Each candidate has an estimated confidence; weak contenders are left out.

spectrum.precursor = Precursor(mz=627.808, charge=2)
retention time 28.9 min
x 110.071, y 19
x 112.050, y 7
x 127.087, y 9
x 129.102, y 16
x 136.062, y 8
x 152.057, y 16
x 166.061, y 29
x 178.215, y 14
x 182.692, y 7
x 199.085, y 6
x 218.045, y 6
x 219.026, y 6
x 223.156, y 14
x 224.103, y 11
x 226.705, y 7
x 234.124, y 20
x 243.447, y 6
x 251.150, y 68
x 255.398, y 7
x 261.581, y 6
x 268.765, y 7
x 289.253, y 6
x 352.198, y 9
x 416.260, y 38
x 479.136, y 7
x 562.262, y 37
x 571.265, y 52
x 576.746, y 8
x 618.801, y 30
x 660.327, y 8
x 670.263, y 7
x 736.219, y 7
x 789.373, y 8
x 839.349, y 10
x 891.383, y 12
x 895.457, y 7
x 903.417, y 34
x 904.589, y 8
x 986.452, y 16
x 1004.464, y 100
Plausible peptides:
#1 IHTNEEDQRI, confident
Modified residues: none | Calculated monoisotopic mass: 1253.6000 Da | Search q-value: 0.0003
Fragment annotation:
x 110.071, y 19, ion imm H
x 112.050, y 7, ion ?
x 127.087, y 9, ion ?
x 129.102, y 16, ion ?
x 136.062, y 8, ion ?
x 152.057, y 16, ion ?
x 166.061, y 29, ion ?
x 178.215, y 14, ion ?
x 182.692, y 7, ion ?
x 199.085, y 6, ion ?
x 218.045, y 6, ion ?
x 219.026, y 6, ion ?
x 223.156, y 14, ion a2
x 224.103, y 11, ion ?
x 226.705, y 7, ion ?
x 234.124, y 20, ion ?
x 243.447, y 6, ion ?
x 251.150, y 68, ion b2
x 255.398, y 7, ion ?
x 261.581, y 6, ion ?
x 268.765, y 7, ion ?
x 289.253, y 6, ion ?
x 352.198, y 9, ion b3
x 416.260, y 38, ion y3
x 479.136, y 7, ion ?
x 562.262, y 37, ion b9++
x 571.265, y 52, ion y9++
x 576.746, y 8, ion ?
x 618.801, y 30, ion parent-H2O++
x 660.327, y 8, ion y5
x 670.263, y 7, ion ?
x 736.219, y 7, ion ?
x 789.373, y 8, ion y6
x 839.349, y 10, ion b7
x 891.383, y 12, ion ?
x 895.457, y 7, ion ?
x 903.417, y 34, ion y7
x 904.589, y 8, ion ?
x 986.452, y 16, ion y8-H2O
x 1004.464, y 100, ion y8

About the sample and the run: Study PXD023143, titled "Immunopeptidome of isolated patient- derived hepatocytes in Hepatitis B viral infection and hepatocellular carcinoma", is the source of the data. Organism(s): Homo sapiens. Sample details: extract: HLA-I bound peptides (immunoprecipitation). Measurement was carried out with no protease digestion. Acquisition details: instrument Orbitrap Fusion Lumos, fragmentation HCD.